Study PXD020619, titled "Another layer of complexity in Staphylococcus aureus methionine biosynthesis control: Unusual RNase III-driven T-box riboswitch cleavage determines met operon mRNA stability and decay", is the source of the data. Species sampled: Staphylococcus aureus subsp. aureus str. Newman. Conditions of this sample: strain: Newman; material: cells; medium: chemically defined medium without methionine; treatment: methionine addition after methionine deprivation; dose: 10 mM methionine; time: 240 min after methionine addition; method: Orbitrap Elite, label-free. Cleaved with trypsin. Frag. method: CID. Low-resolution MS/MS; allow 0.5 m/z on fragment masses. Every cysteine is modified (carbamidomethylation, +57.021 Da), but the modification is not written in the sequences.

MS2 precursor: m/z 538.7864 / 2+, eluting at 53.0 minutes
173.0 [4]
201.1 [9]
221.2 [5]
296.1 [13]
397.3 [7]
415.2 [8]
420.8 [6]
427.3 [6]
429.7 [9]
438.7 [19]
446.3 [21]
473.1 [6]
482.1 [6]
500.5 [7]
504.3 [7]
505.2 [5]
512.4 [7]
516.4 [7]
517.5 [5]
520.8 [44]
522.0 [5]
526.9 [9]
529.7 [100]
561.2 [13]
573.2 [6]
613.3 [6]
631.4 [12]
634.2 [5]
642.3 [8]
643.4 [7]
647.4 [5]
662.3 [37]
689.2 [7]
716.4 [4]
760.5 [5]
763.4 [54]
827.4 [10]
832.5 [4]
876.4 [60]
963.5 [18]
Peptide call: ISLTTDPAMK
Conf.: low
Lower-ranked matches: ISITTDPAMK - low
Precursor neutral mass: 1075.558 Da
Peak identities (first sequence): a2+ 173.0, b2+ 201.1, b3-H2O+ 296.1, b4-H2O+ 397.3, b4+ 415.2, y8-H2O++ 429.7, y8++ 438.7, y4+ 446.3, b5+ 516.4, p-H2O++ 529.7, y5+ 561.2, b6-H2O+ 613.3, b6+ 631.4, y6+ 662.3, y7+ 763.4, y8+ 876.4, y9+ 963.5